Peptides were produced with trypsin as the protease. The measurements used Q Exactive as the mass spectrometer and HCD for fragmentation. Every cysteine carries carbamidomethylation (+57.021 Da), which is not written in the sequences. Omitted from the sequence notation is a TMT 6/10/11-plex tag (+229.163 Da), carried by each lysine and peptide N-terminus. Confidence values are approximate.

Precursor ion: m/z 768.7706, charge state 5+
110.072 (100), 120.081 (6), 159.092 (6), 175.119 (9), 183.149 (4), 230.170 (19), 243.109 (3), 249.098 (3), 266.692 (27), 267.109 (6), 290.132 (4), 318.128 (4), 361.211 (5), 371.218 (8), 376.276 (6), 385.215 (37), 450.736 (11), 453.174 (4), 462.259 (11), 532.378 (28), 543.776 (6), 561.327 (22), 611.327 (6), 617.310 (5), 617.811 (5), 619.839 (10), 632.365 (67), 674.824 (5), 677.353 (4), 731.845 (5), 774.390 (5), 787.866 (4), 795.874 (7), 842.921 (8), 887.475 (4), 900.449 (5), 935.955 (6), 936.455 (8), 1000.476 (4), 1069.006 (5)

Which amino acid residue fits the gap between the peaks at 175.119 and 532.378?
That is a gap of 357.259, so it matches lysine (K) with a TMT 6/10/11-plex tag (residue mass 357.258).

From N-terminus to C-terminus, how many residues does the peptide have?
Residue count: 29.

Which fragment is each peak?
| m/z | ion |
|---|---|
| 175.119 | y1 |
| 532.378 | y2 |
| 266.692 | y2^2 |
| 619.839 | y9^2 |
| 677.353 | y10^2 |
| 842.921 | y13^2 |
| 935.955 | y15^2 |
| 1000.476 | y16^2 |
| 1069.006 | y17^2 |
| 361.211 | b1 |
| 462.259 | b2 |
| 561.327 | b3 |
| 632.365 | b4 |
| 385.215 | b5^2 |
| 450.736 | b6^2 |
| 543.776 | b7^2 |
| 617.310 | b8^2 |
| 674.824 | b9^2 |
| 731.845 | b10^2 |
| 795.874 | b11^2 |
| 611.327 | y9-NH3^2 |
| 243.109 | internal NQ |
| 249.098 | internal HE-H2O |
| 267.109 | internal HE |
| 290.132 | internal MW-CO |
| 318.128 | internal MW |
| 453.174 | internal HEAD |
| 110.072 | Imm-H |
| 120.081 | Imm-F |
| 159.092 | Imm-W |
| 230.170 | cleaved tag |
| 617.811 | b8^2+i |
| 936.455 | y15^2+i |

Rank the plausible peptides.
#1 MTVAHMWFDNQIHEADTTEDQSGATFDKR 0.99

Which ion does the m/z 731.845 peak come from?
m/z: 731.845 | Ion: b10^2 | Description: the first 10 residues (MTVAHMWFDN), charge 2+

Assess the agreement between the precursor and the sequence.
The calculated m/z comes out at 768.7690, for an error of +2.1 ppm.